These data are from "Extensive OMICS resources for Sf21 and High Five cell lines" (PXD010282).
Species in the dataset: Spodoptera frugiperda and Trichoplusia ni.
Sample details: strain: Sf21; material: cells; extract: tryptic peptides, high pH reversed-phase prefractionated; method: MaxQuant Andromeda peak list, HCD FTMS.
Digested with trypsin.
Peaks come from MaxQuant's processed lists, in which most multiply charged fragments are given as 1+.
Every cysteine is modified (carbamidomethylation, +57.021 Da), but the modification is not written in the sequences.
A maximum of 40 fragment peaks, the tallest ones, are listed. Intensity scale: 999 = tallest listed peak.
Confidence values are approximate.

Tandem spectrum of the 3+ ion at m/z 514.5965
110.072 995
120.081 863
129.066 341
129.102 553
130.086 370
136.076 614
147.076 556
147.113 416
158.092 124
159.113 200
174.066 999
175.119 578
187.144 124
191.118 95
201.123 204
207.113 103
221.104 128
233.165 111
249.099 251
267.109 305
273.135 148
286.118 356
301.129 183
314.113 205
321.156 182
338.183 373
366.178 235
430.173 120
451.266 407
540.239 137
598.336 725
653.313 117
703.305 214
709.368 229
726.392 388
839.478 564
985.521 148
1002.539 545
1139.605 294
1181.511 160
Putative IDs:
1. SSVEHYLQFLYR (99%)
Modifications: none
Chemical formula: C72H104N18O20
Precursor mass error: +0.2 ppm
Bond coverage: 8 of 11
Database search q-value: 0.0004
Neutral mass: 1540.768 Da
Order not fixed by the main ion series: S1-E4
Explained peaks: 110.07 imm(H), 120.08 imm(F), 136.08 imm(Y), 147.08 a2, 158.09 y1-NH3, 175.12 y1, 249.10 int(EH-H2O), 267.11 int(EH), 273.14 int(HY-CO), 301.13 int(HY), 321.16 y2-NH3, 338.18 y2, 366.18 int(VEH), 430.17 int(EHY), 451.27 y3, 540.24 b5, 598.34 y4, 703.31 b6, 709.37 y5-NH3, 726.39 y5, 839.48 y6, 985.52 y7-NH3, 1002.54 y7, 1139.61 y8